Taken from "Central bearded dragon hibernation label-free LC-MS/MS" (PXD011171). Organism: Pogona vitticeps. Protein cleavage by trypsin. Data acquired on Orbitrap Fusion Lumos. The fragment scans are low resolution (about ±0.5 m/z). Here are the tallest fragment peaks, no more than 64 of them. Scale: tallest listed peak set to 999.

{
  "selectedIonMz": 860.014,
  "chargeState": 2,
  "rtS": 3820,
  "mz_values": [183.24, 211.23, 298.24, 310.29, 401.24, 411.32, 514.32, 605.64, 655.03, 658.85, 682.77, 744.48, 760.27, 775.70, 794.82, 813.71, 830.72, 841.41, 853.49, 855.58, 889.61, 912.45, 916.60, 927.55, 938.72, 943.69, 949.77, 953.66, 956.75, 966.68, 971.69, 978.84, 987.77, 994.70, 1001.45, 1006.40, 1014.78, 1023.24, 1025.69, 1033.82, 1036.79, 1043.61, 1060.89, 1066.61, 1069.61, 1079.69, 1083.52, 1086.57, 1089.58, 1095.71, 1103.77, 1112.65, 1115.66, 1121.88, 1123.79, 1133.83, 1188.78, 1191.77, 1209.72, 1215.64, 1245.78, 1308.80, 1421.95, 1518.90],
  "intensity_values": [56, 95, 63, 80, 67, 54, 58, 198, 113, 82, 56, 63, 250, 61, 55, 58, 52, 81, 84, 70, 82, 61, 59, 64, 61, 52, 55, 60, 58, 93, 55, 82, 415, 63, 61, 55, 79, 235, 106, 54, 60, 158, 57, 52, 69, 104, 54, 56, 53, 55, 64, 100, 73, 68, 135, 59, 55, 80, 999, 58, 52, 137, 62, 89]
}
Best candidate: SLPIVPSGIKYLYLR 0.99
Mods: none | Monoisotopic mass: 1718.0131 Da | Cleavages seen: 7 of 14 | Protein: Lumican (LUM, A0A6J0SDF2) | Measured neutral mass: 1718.013 Da
Fragment annotation: y6 at 855.58 | y8 +GI at 1025.69 | y9 +S at 1112.65 | y10 +P at 1209.72 | y10++ at 605.64 | y11 +V at 1308.80 | y11++ at 655.03 | y12 +I at 1421.95 | y13 +P at 1518.90 | y13++ at 760.27 | b3 +SLP at 298.24 | b4 +I at 411.32 | y9-NH3 at 1095.71 | y10-H2O at 1191.77 | b2-H2O at 183.24